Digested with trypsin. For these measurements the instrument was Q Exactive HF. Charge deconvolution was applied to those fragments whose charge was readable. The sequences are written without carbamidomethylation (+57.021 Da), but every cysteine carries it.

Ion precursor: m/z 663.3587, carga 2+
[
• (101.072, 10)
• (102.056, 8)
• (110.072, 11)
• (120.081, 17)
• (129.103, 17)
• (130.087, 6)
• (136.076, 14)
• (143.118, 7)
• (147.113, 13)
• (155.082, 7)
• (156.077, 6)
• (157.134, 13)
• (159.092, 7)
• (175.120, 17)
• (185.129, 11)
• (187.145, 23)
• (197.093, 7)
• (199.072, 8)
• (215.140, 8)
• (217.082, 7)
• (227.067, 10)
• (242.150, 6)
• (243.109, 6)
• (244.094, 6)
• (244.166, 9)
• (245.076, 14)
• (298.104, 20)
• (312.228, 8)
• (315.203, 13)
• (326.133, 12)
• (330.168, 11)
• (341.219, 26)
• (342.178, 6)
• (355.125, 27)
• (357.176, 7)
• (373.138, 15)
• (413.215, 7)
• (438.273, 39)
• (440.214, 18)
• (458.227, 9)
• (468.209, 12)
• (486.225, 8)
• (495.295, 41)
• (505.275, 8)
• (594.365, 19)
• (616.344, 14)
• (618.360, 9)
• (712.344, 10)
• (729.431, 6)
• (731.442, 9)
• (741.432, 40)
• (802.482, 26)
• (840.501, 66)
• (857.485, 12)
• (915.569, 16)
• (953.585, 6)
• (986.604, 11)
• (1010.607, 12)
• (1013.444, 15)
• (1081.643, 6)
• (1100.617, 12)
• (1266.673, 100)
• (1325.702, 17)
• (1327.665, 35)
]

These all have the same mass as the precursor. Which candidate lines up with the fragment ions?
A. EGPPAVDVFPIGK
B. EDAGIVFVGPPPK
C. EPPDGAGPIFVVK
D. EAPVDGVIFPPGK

Selected: B, EDAGIVFVGPPPK. A count of matched b and y ions gives 1 for A, 14 for B, 1 for C and 1 for D.

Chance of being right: 99%
Explained peaks:
mz,ion
147.11,y1
244.17,y2
341.22,y3
438.27,y4
495.30,y5
594.37,y6
741.43,y7
840.50,y8
953.59,y9
1010.61,y10
1081.64,y11
245.08,b2
373.14,b4
486.23,b5
129.10,y1-H2O
130.09,y1-NH3
227.07,b2-H2O
298.10,b3-H2O
355.13,b4-H2O
468.21,b5-H2O
102.06,a1
217.08,a2
458.23,a5
155.08,internal-GP
242.15,internal-AGI
244.09,internal-DAG
357.18,internal-DAGI
120.08,immonium F